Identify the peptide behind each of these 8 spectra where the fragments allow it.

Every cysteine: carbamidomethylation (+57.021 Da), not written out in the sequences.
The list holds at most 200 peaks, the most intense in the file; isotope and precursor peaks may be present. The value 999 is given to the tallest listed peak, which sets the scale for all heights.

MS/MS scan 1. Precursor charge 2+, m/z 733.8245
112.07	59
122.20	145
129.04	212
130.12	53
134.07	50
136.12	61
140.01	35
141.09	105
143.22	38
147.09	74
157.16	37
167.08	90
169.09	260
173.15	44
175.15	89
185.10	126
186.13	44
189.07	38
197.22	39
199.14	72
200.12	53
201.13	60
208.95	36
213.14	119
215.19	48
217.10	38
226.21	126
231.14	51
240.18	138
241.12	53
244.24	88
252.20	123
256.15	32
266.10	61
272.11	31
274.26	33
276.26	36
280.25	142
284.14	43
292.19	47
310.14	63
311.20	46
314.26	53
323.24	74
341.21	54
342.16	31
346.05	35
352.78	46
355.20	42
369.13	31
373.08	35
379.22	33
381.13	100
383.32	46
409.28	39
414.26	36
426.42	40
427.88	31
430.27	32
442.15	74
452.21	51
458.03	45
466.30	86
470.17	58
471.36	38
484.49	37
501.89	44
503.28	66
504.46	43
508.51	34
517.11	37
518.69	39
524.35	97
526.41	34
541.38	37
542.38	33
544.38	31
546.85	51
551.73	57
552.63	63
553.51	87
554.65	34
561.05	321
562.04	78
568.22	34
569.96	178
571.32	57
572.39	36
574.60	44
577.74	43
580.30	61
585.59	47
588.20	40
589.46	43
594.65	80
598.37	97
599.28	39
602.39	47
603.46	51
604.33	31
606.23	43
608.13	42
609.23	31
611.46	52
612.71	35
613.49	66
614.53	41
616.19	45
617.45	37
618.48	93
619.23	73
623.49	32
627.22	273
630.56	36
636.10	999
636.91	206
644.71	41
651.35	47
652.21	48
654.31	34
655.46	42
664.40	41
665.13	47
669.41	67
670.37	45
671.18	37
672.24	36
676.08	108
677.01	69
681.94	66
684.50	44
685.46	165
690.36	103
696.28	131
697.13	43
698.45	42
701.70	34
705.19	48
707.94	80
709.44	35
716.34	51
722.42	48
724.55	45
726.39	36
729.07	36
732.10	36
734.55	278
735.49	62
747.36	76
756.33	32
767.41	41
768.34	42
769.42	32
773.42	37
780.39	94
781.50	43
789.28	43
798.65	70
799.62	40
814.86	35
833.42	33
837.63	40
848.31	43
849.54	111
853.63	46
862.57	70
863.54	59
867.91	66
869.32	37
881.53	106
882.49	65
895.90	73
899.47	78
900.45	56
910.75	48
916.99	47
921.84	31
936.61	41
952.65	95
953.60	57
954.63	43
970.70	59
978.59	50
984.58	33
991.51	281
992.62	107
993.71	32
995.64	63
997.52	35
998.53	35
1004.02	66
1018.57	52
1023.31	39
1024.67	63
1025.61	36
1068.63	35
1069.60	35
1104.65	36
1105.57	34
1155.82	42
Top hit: unidentified

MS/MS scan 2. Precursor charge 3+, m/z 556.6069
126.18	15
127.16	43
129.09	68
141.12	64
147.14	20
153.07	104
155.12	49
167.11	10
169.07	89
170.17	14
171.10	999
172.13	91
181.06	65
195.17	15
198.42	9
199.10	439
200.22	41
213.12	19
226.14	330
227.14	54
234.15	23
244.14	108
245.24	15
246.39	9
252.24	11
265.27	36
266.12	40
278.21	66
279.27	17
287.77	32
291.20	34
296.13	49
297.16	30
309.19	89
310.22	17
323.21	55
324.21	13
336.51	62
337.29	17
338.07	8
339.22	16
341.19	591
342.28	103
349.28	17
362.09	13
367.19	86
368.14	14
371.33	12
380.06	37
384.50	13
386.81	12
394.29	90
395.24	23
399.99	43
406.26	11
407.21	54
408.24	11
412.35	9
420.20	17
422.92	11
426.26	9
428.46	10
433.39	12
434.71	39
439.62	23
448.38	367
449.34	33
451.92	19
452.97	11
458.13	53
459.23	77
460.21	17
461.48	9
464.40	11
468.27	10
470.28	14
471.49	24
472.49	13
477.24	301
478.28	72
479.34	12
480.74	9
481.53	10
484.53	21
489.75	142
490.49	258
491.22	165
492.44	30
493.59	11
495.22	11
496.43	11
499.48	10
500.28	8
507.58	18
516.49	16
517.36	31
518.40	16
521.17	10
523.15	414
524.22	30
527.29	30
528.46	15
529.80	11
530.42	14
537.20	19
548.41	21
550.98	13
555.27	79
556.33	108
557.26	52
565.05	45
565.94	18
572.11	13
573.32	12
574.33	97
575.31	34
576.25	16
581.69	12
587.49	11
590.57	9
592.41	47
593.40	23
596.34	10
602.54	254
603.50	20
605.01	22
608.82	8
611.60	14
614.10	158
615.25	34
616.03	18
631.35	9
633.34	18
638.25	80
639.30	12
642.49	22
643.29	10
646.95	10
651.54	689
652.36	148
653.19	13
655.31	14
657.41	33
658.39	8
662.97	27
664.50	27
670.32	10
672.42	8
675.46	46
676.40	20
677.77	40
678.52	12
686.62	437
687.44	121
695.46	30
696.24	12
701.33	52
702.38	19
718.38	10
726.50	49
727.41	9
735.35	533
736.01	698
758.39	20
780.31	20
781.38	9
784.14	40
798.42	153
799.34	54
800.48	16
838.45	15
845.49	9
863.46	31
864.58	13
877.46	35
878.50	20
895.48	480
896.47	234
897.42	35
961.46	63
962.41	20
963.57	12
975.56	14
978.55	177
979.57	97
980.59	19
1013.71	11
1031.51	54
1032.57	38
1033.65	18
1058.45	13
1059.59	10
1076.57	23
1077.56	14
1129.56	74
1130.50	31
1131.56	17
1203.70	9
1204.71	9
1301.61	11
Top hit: TPPAPKT[Phospho]PPSSGEPPK - high, 99%
Mods: phosphorylation on T7; Source protein: Microtubule-associated protein tau (MAPT, P10636)
Marked peaks:
mz,ion
147.14,y1 +K
244.14,y2 +P
341.19,y3 +P
527.29,y5 +GE
701.33,y7 +SS
798.42,y8 +P
895.48,y9 +P
448.38,y9^2
1076.57,y10 +T[Phospho]
651.54,y12^2 +PK
735.35,y14^2 +PA
523.15,y15^3 +P
199.10,b2 +TP
296.13,b3 +P
367.19,b4 +A
592.41,b6 +PK
129.09,y1-18
226.14,y2-18
323.21,y3-18
877.46,y9-18
978.55,y10-98
489.75,y10-98^2
181.06,b2-18
278.21,b3-18
574.33,b6-18
675.46,b7-98
171.10,a2
602.54,y12-98^2 or y11^2
686.62,y13^2 or y14-98^2
368.14,b4 isotope
593.40,b6 isotope
676.40,b7-98 isotope
702.38,y7 isotope
799.34,y8 isotope
878.50,y9-18 isotope
896.47,y9 isotope
979.57,y10-98 isotope
1077.56,y10 isotope

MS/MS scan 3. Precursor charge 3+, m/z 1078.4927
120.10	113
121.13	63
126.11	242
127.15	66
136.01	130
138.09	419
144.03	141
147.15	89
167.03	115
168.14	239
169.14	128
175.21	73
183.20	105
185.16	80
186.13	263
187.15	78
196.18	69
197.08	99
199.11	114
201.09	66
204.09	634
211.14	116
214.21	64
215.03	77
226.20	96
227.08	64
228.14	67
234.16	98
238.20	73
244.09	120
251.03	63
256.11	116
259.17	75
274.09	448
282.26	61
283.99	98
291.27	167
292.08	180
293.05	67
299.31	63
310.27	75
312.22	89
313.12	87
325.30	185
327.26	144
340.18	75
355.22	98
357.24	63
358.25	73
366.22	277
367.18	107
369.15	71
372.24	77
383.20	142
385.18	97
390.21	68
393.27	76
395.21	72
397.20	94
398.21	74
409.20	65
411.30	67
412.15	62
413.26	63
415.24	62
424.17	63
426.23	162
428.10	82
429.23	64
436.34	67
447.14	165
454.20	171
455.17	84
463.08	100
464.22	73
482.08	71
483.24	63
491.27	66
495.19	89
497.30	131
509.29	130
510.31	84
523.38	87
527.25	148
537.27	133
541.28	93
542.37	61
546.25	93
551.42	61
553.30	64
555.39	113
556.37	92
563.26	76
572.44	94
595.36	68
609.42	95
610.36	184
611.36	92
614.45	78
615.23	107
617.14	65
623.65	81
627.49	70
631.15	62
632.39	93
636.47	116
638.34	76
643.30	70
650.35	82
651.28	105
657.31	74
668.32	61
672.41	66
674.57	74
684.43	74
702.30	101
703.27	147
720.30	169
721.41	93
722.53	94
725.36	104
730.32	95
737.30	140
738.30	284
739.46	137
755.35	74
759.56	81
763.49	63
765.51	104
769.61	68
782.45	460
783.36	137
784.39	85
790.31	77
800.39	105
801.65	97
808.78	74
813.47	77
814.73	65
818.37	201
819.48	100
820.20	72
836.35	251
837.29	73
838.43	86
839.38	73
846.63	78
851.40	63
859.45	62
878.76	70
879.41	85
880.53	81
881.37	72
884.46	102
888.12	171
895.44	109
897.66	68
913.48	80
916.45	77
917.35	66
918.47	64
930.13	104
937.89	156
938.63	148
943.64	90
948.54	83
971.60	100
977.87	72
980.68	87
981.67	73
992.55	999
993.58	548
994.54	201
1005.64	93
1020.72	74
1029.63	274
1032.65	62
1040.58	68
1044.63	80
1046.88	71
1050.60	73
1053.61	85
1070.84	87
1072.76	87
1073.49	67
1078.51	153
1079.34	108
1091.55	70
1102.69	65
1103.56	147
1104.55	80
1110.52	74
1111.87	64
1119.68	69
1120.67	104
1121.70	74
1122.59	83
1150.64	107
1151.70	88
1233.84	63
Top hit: no confident match

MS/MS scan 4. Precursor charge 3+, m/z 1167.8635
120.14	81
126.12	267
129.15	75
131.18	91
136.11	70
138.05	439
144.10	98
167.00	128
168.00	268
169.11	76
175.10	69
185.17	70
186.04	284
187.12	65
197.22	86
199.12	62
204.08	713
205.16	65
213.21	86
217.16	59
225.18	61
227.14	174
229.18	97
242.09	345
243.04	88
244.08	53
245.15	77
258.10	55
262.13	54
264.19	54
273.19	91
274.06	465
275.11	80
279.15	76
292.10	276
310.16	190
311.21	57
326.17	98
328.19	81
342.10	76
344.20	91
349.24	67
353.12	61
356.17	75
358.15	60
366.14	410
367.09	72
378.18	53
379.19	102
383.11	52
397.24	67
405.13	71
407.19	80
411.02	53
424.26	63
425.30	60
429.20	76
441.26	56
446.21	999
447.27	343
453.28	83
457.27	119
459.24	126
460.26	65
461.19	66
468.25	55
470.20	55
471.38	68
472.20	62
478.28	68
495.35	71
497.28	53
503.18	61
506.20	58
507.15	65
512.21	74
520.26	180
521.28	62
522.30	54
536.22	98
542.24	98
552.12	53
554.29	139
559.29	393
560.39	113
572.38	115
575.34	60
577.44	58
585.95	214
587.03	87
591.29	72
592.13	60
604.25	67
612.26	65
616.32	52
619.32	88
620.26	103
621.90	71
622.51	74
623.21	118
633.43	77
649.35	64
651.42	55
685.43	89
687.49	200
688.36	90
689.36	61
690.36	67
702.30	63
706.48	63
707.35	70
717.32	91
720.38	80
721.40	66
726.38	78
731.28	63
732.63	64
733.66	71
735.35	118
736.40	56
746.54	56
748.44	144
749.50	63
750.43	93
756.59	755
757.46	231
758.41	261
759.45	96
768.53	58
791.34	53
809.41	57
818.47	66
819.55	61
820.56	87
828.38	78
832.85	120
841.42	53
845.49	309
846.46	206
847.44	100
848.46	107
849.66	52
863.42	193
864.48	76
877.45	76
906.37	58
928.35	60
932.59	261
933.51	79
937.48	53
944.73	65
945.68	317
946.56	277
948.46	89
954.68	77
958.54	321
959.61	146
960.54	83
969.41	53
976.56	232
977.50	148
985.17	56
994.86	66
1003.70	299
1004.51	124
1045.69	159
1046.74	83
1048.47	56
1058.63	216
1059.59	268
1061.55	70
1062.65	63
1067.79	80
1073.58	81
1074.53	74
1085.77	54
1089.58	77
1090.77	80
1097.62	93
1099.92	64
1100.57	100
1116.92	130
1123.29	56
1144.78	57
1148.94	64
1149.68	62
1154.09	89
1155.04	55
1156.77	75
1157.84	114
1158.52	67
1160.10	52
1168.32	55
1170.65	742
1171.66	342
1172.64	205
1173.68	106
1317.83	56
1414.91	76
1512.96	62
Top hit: LQYDVEDIIT[Phospho]PEPETS[Phospho]PPFPDLSAQLPSSR - medium, 70% or LQYDVEDIIT[Phospho]PEPET[Phospho]SPPFPDLSAQLPSSR - very low, 20% or LQYDVEDIITPEPET[Phospho]S[Phospho]PPFPDLSAQLPSSR - very low, 5%
Source protein: Syntaxin-binding protein 5-like (STXBP5L, Q9Y2K9)
Marked peaks (top candidate):
mz,ion
262.13,y2 +SR
349.24,y3 +S
446.21,y4 +P
559.29,y5 +L
687.49,y6 +Q
344.20,y6^2
758.41,y7 +A
845.49,y8 +S
958.54,y9 +L
1073.58,y10 +D
1170.65,y11 +P
585.95,y11^2
756.59,y14^2 +PPF
1003.70,y18^2
242.09,b2 +LQ
405.13,b3 +Y
520.26,b4 +D
619.32,b5 +V
748.44,b6 +E
863.42,b7 +D
976.56,b8 +I
1089.58,b9 +I
245.15,y2-17
841.42,y16-98^2
503.18,b4-17
731.28,b6-17
948.46,a8
120.14,F immonium
136.11,Y immonium
447.27,y4 isotope
521.28,b4 isotope
560.39,y5 isotope
688.36,y6 isotope
749.50,b6 isotope
759.45,y7 isotope
846.46,y8 isotope
864.48,b7 isotope
959.61,y9 isotope
977.50,b8 isotope
1171.66,y11 isotope

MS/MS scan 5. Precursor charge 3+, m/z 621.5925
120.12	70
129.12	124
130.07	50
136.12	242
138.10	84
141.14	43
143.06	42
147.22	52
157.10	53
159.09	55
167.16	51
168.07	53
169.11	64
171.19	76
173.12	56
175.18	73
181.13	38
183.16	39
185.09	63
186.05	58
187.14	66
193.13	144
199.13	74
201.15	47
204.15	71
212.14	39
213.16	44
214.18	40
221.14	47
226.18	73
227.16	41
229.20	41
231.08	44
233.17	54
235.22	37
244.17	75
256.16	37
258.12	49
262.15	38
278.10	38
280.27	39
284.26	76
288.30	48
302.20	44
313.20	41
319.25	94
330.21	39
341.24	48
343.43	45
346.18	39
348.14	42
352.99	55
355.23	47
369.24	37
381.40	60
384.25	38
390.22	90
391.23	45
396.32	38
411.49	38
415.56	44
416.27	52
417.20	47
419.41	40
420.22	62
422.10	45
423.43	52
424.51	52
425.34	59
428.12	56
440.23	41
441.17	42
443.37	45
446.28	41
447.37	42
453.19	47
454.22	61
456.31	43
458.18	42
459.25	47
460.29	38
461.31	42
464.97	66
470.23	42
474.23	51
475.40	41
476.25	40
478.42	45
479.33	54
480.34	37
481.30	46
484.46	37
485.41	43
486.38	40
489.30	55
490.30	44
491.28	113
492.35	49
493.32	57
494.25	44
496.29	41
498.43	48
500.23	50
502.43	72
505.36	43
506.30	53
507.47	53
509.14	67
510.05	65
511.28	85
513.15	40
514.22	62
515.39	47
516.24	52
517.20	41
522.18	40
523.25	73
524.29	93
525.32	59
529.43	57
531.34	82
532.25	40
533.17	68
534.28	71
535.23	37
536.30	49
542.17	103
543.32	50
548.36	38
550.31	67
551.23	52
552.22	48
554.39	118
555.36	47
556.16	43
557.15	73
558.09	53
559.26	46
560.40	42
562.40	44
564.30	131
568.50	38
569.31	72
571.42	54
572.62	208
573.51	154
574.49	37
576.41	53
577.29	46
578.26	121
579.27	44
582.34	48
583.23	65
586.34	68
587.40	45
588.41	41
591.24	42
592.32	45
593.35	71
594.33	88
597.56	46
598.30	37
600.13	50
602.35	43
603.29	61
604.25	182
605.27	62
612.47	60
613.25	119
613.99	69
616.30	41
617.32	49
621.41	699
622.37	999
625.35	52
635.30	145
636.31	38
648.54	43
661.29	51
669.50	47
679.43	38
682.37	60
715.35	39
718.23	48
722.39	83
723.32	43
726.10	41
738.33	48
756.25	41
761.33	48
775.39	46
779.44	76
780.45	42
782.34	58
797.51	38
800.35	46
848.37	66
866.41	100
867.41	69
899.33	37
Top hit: GYYS[Phospho]PYSVSGSGSTAGSR - medium, 75% or GYYSPYS[Phospho]VSGSGSTAGSR - very low, 10%
Source protein: Plectin (PLEC, Q15149)
Marked peaks (top candidate):
mz,ion
175.18,y1 +R
262.15,y2 +S
319.25,y3 +G
390.22,y4 +A
491.28,y5 +T
578.26,y6 +S
635.30,y7 +G
722.39,y8 +S
779.44,y9 +G
866.41,y10 +S
221.14,b2 +GY
384.25,b3 +Y
453.19,b4-98
800.35,b7-98
594.33,b12-98^2
193.13,a2
136.12,Y immonium
492.35,y5 isotope
579.27,y6 isotope
636.31,y7 isotope
723.32,y8 isotope
780.45,y9 isotope
867.41,y10 isotope

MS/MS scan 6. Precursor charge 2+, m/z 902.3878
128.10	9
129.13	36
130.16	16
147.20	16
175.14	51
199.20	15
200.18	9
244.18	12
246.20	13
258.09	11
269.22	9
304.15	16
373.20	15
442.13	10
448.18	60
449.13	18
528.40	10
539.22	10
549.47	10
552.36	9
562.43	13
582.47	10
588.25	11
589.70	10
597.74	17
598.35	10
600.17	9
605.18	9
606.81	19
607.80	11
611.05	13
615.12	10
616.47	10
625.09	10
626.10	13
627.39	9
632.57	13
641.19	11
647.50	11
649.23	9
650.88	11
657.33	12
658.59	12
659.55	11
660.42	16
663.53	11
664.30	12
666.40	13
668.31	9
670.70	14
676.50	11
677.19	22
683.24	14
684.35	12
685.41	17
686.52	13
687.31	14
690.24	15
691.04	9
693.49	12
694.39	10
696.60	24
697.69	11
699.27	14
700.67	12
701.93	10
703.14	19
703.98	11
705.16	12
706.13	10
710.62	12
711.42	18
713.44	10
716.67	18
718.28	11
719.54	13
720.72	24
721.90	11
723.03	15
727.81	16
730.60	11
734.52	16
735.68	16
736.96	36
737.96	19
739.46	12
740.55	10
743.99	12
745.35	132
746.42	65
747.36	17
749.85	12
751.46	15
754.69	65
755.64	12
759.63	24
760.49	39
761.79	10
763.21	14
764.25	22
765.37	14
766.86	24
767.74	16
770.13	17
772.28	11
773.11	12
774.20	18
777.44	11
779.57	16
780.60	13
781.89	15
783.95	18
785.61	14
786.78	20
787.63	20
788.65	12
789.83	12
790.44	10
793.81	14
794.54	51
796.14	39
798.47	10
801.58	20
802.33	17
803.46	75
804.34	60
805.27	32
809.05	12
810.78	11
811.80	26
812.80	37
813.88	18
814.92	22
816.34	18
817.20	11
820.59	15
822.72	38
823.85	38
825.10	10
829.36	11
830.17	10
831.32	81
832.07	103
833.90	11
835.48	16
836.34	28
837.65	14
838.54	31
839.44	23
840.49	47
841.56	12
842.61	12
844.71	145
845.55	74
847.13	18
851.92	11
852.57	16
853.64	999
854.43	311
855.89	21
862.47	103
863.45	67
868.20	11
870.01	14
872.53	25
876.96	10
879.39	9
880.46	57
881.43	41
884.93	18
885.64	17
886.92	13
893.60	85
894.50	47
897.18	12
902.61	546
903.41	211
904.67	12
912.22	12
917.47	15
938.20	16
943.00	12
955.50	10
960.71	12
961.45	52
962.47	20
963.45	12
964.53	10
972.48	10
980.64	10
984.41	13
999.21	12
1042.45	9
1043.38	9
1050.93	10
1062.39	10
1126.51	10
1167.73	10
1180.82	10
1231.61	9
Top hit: TPSPESHRS[Phospho]PAEGSER - low, 45% or TPSPES[Phospho]HRSPAEGSER - very low, 25% or TPS[Phospho]PESHRSPAEGSER - very low, 25% or T[Phospho]PSPESHRSPAEGSER - very low, 5%
Source protein: Microtubule-associated protein 1S (MAP1S, Q66K74)
Marked peaks (top candidate):
mz,ion
175.14,y1 +R
448.18,y4 +GSE
745.35,y7 +PAE
961.45,b9-98
853.64,parent-98^2
893.60,parent-18^2
449.13,y4 isotope
746.42,y7 isotope
962.47,b9-98 isotope

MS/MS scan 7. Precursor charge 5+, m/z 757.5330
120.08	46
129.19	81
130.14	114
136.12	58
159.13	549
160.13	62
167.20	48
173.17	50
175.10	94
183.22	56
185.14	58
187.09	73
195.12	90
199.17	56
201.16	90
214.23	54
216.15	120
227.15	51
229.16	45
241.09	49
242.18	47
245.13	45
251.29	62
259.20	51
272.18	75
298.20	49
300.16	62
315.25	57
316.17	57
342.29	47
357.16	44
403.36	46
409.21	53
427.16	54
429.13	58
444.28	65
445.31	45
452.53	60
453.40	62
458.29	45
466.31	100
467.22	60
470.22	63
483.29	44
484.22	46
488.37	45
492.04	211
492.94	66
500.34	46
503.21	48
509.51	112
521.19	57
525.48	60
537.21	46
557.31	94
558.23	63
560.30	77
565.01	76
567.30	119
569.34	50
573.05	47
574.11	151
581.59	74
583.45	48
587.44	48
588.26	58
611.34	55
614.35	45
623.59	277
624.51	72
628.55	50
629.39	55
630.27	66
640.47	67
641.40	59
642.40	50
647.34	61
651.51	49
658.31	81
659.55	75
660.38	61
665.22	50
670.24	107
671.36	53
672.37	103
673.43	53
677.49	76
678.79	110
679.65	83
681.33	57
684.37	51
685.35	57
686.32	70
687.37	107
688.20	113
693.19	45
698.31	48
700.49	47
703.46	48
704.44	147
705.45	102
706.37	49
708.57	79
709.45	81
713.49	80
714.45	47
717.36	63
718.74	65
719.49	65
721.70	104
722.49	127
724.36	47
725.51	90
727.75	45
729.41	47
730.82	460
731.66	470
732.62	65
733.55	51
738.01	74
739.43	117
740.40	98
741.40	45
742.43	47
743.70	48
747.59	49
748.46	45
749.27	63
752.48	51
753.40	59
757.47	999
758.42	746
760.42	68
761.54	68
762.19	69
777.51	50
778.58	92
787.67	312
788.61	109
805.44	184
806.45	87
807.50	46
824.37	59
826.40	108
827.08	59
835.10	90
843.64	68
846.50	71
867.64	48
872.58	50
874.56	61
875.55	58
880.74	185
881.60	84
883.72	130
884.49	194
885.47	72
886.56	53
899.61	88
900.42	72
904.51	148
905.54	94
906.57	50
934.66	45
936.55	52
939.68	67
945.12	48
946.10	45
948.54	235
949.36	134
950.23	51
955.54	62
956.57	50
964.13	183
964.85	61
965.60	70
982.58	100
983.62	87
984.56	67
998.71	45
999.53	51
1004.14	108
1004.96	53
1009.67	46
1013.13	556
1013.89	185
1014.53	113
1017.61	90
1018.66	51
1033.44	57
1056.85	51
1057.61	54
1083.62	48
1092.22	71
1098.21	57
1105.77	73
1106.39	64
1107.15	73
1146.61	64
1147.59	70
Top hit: HGSYDSLAS[Phospho]DHSGQEDEEWLSQVEIVTHTGPHR - low, 60% or HGSYDSLASDHS[Phospho]GQEDEEWLSQVEIVTHTGPHR - very low, 35%
Source protein: BCAS3 microtubule associated cell migration factor (BCAS3, Q9H6U6)
Marked peaks (top candidate):
mz,ion
175.10,y1 +R
409.21,y3 +PH
466.31,y4 +G
567.30,y5 +T
704.44,y6 +H
805.44,y7 +T
904.51,y8 +V
1017.61,y9 +I
1146.61,y10 +E
623.59,y11^2 +V
730.82,y13^2 +SQ
787.67,y14^2 +L
945.12,y16^2 +EW
1009.67,y17^2 +E
195.12,b2 +HG
560.30,b5 +SYD
647.34,b6 +S
760.42,b7 +L
948.54,b17^2
1013.13,b18^2 +E
964.13,b18-98^2
557.31,b10^2 or b16-98^3
687.37,y6-17 or y12^2
136.12,Y immonium
159.13,W immonium
806.45,y7 isotope
905.54,y8 isotope
1018.66,y9 isotope

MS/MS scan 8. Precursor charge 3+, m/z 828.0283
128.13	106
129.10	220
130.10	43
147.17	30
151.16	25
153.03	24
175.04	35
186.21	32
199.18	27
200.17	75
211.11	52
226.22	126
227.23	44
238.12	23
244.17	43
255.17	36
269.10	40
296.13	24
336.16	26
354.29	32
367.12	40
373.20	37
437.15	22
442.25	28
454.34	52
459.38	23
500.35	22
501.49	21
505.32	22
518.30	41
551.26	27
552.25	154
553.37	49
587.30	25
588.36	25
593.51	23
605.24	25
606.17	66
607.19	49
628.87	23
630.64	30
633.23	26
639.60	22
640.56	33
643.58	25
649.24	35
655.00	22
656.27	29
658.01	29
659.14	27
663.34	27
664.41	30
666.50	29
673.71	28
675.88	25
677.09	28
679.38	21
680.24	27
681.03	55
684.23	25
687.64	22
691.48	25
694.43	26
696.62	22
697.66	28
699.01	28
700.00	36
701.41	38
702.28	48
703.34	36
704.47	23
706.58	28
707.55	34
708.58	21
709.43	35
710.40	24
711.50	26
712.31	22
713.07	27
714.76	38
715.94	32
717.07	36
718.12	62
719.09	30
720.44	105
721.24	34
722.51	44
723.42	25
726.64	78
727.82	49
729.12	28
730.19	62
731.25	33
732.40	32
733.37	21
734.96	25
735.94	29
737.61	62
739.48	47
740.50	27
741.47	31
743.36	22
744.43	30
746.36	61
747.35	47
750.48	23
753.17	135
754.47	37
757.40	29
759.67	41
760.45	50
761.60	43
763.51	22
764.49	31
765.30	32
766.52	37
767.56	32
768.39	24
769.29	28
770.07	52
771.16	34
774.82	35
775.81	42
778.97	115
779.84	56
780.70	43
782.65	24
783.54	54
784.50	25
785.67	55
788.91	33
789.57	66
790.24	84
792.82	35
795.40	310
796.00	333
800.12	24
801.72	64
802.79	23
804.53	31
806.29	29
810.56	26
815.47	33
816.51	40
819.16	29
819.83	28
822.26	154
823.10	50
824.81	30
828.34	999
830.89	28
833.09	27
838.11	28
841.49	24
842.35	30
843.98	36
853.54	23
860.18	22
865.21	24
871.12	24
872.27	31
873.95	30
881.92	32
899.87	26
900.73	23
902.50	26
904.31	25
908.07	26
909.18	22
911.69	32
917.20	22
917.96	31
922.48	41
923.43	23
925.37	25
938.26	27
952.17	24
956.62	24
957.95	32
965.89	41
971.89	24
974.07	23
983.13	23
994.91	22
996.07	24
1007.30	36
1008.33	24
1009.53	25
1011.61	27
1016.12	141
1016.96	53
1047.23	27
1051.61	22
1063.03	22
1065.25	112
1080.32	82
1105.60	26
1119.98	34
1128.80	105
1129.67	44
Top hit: KPKPERPPSSS[Phospho]SSDSDSDEVDR - very low, 25% or KPKPERPPSSSS[Phospho]SDSDSDEVDR - very low, 25% or KPKPERPPSS[Phospho]SSSDSDSDEVDR - very low, 20% or KPKPERPPS[Phospho]SSSSDSDSDEVDR - very low, 15%
Source protein: Hepatoma-derived growth factor-related protein 2 (HDGFL2, Q7Z4V5)
Marked peaks (top candidate):
mz,ion
175.04,y1 +R
518.30,y4 +EVD
633.23,y5 +D
720.44,y6 +S
922.48,y8 +SD
873.95,y16^2
1065.25,y19^2 +PER
753.17,y20^3 +K
354.29,b3 +KPK
881.92,b16^2
587.30,b11-98^2
833.09,b16-98^2
1105.60,b21-98^2
226.22,b2 or b4^2
1016.12,y19-98^2 or y18^2
1128.80,y21-98^2 or y20^2
795.40,parent-98^3
822.26,parent-18^3
923.43,y8 isotope

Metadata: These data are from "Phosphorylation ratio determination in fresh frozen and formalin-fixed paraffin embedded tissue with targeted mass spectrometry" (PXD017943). The biological material was derived from Homo sapiens. Acquired on Orbitrap Fusion Lumos. Fragment m/z values are accurate only to about 0.5.